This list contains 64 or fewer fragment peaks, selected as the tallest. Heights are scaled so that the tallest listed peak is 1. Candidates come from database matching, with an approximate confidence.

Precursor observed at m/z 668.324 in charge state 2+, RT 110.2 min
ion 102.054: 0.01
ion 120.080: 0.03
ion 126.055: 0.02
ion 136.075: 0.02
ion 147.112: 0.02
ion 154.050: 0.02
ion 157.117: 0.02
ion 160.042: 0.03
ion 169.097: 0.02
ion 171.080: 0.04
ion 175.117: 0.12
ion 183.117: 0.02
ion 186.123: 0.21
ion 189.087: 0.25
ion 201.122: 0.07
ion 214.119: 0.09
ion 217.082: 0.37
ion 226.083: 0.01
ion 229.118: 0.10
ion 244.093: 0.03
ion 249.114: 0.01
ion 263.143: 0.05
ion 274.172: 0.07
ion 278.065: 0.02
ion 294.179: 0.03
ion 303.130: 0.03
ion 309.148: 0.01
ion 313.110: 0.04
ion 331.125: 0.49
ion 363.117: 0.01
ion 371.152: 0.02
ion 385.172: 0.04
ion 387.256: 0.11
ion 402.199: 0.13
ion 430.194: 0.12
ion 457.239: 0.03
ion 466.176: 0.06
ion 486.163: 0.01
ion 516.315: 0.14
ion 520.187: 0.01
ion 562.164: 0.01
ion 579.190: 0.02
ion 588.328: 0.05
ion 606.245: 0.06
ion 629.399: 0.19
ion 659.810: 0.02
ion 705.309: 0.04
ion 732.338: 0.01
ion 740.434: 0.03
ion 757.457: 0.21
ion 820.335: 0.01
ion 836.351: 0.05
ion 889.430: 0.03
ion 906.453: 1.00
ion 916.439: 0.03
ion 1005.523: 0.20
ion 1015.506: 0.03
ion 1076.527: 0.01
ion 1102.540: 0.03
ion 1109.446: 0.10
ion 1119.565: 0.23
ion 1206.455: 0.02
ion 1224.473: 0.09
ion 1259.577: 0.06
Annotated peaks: y1 (175.117); y4 (516.315); y5 (629.399); y6 (757.457); y7 (906.453); y8 (1005.523); y9 (1119.565); b2 (217.082); b3 (331.125); b4 (430.194); b5 (579.190); b7 (820.335); y6-NH3 (740.434); y7-NH3 (889.430); y9-NH3 (1102.540); b5-NH3 (562.164); a2 (189.087); a3 (303.130); a4 (402.199); parent-NH3(2+) (659.810); int NV-CO (186.123); int NV (214.119); int EN-H2O (226.083); int EN (244.093); int C[+45.9877]Q (278.065); int NVC[+45.9877] (363.117); int C[+45.9877]QLE (520.187); immonium E (102.054)
Possible peptides:
#1 SENVC[+45.9877]QLELVR - 99%
Elemental formula: C54H94N16O19S2; Explained intensity: 73%; Cleavages seen: 7 of 10; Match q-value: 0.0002; From protein: Kunitz/Bovine pancreatic trypsin inhibitor domain protein (HPBE_LOCUS14920, A0A183G177); Residues: 17-27; Peptide ends: one end was not made by the enzyme; Residues whose order the peaks leave open: S1-E2, E8-V10

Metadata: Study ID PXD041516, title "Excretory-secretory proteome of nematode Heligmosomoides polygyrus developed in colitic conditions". Sample organism: Heligmosomoides polygyrus bakeri. Cleaved with trypsin. Spectra were acquired on LTQ Orbitrap Elite.